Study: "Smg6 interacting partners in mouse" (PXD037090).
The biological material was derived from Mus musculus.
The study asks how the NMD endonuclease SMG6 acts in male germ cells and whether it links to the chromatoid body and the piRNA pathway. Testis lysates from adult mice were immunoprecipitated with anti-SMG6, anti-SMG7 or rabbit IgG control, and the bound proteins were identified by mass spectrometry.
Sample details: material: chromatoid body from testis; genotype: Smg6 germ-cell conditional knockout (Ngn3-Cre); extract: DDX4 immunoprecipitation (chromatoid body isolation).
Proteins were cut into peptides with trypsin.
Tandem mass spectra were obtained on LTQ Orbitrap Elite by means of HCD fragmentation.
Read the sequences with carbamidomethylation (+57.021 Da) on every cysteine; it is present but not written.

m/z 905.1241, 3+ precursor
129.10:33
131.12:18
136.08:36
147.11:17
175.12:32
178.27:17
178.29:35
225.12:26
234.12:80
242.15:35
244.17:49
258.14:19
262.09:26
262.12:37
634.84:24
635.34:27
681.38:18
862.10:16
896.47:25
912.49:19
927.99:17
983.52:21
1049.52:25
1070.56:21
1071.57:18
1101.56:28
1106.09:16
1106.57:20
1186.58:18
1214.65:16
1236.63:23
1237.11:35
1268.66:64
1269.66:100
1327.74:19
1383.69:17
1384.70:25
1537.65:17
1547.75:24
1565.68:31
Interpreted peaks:
129.10: y1-18
147.11: y1
225.12: b2-17
242.15: b2
258.14: y2-17
927.99: y16^2+
1049.52: y18^2+
1101.56: y9
1106.09: y19^2+
1214.65: y10
1327.74: y11
Rank 1: IQTCLNENEGNILIAERNEVQQK
ID confidence: fairly confident
Competing matches: nothing close
Chemical formula: C112H189N35O41S; Calculated monoisotopic mass: 2712.3501 Da; Error: +0.1 ppm; Share of listed intensity explained: 22%; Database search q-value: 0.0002; Species: Mus musculus; Measured neutral mass: 2712.350 Da; Order taken from the database: I1-Q2, T3-C4, N6-E7, N8-I12, A15-Q22